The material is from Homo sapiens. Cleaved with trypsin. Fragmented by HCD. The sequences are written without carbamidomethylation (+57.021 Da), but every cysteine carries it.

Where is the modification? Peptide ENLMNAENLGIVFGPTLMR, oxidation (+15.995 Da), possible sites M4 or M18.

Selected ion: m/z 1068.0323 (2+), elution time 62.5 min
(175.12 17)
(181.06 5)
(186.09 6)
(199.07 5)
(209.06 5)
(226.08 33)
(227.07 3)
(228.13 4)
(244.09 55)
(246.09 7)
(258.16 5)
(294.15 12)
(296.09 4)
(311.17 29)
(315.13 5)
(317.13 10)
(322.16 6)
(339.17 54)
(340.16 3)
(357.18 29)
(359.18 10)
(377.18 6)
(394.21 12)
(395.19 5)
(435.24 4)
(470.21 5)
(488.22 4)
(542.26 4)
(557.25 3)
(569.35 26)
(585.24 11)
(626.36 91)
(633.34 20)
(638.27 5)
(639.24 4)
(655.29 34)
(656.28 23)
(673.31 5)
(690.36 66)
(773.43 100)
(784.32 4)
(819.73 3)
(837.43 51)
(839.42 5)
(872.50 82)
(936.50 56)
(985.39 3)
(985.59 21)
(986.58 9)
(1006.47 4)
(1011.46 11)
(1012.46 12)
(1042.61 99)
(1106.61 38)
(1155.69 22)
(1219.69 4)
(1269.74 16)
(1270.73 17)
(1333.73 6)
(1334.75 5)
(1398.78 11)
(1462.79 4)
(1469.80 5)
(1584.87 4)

The location is M18: ENLMNAENLGIVFGPTLM[Oxidation]R. Agreement with y6 at 690.36, y7 at 837.43 and y8 at 936.50 is found for M18 but not for M4.

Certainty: 99%
Peak identities: y1 (175.12); y2 (322.16); y3 (435.24); y5 (633.34); y6 (690.36); y7 (837.43); y8 (936.50); y10 (1106.61); y11 (1219.69); y12 (1333.73); y13 (1462.79); b2 (244.09); b3 (357.18); b4 (488.22); b6 (673.31); y2-CH4SO (258.16); y6-CH4SO (626.36); y7-CH4SO (773.43); y8-CH4SO (872.50); y9-CH4SO (985.59); y10-CH4SO (1042.61); y11-CH4SO (1155.69); y12-CH4SO (1269.74); y13-CH4SO (1398.78); b2-H2O (226.08); b2-NH3 (227.07); b3-H2O (339.17); b4-H2O (470.21); b5-NH3 (585.24); b6-H2O (655.29); b6-NH3 (656.28); b7-H2O (784.32); b9-H2O (1011.46); NA internal (186.09); NL internal (228.13); MN internal (246.09); NAE internal (315.13); NLM internal (359.18); b9-H2O isotope (1012.46)